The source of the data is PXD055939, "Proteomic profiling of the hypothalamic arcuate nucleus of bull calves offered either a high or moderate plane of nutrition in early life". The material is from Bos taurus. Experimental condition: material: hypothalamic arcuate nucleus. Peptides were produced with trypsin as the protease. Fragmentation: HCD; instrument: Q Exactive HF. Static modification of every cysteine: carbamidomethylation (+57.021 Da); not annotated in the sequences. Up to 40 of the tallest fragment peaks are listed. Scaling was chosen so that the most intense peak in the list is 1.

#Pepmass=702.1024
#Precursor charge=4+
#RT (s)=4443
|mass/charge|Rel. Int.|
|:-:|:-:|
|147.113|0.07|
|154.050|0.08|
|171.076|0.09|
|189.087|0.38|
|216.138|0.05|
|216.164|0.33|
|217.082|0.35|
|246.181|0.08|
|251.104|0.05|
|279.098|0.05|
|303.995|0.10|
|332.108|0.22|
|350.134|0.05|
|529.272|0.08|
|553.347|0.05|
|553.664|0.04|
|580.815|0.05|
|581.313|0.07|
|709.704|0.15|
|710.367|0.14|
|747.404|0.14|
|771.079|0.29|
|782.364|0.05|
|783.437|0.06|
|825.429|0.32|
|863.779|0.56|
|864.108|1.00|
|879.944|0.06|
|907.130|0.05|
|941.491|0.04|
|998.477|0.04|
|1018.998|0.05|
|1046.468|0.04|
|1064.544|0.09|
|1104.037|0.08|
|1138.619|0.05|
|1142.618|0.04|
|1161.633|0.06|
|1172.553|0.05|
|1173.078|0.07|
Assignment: SEDYALPSYVDRRDYPLPDVAHVK
Confidence: fairly confident, 90%
Next best: -
Modified residues: none; Elemental formula: C126H189N33O40; Calculated mass: 2804.3770 Da; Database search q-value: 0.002; From protein: Cytochrome c oxidase subunit 4 isoform 1, mitochondrial (COX4I1, P00423); Protein positions: 30-53; Species: Bos taurus; Observed mass: 2804.380 Da
Marked peaks: 147.113 is y1 | 189.087 is a2 | 217.082 is b2 | 246.181 is y2 | 251.104 is SY internal | 279.098 is DY internal | 332.108 is b3 | 350.134 is DYA internal | 553.347 is y5 | 709.704 is y18+++ | 747.404 is y19+++ | 771.079 is y20+++ | 783.437 is y13++ | 825.429 is y21+++ | 863.779 is y22+++ | 864.108 is y22+++ iso1 | 1138.619 is y10